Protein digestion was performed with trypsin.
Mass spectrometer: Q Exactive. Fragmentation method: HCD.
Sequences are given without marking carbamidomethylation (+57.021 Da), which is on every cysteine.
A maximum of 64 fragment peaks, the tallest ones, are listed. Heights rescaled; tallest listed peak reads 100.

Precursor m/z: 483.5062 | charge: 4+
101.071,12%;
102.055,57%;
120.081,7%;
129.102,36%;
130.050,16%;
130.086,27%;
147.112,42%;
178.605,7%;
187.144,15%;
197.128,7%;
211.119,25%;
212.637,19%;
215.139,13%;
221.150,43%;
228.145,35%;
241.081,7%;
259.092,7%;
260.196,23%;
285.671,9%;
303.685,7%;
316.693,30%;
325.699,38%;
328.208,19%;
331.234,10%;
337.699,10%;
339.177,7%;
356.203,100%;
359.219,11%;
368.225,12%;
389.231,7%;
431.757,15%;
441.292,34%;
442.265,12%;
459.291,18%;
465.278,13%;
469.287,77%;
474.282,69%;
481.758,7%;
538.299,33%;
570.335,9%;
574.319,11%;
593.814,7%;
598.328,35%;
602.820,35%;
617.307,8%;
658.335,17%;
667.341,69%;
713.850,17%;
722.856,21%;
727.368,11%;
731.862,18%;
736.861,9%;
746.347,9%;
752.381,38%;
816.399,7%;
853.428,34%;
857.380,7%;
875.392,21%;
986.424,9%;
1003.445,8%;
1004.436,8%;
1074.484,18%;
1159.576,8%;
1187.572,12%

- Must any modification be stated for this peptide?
  No reportable modification.

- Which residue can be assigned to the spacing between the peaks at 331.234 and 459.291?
  A residue mass of 128.059, that of glutamine (Q), matches the observed gap of 128.057.

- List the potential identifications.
  ARQLEEELRTMDQALK - 99%

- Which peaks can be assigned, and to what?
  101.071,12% [imm. Q];
102.055,57% [imm. E];
120.081,7% [?];
129.102,36% [y1-H2O];
130.050,16% [?];
130.086,27% [y1-NH3];
147.112,42% [y1];
178.605,7% [b3++];
187.144,15% [?];
197.128,7% [?];
211.119,25% [b2-NH3];
212.637,19% [?];
215.139,13% [?];
221.150,43% [?];
228.145,35% [b2];
241.081,7% [int. EE-H2O];
259.092,7% [int. EE];
260.196,23% [y2];
285.671,9% [?];
303.685,7% [?];
316.693,30% [?];
325.699,38% [?];
328.208,19% [a3];
331.234,10% [y3];
337.699,10% [?];
339.177,7% [b3-NH3];
356.203,100% [b3];
359.219,11% [?];
368.225,12% [?];
389.231,7% [?];
431.757,15% [?];
441.292,34% [a4];
442.265,12% [y4-NH3];
459.291,18% [y4];
465.278,13% [?];
469.287,77% [b4];
474.282,69% [?];
481.758,7% [y8++];
538.299,33% [y9++];
570.335,9% [a5];
574.319,11% [y5];
593.814,7% [y10-H2O++];
598.328,35% [b5];
602.820,35% [y10++];
617.307,8% [?];
658.335,17% [y11-H2O++];
667.341,69% [y11++];
713.850,17% [?];
722.856,21% [y12-H2O++];
727.368,11% [b6];
731.862,18% [y12++];
736.861,9% [b12++];
746.347,9% [?];
752.381,38% [?];
816.399,7% [?];
853.428,34% [?];
857.380,7% [?];
875.392,21% [?];
986.424,9% [?];
1003.445,8% [?];
1004.436,8% [?];
1074.484,18% [?];
1159.576,8% [?];
1187.572,12% [?]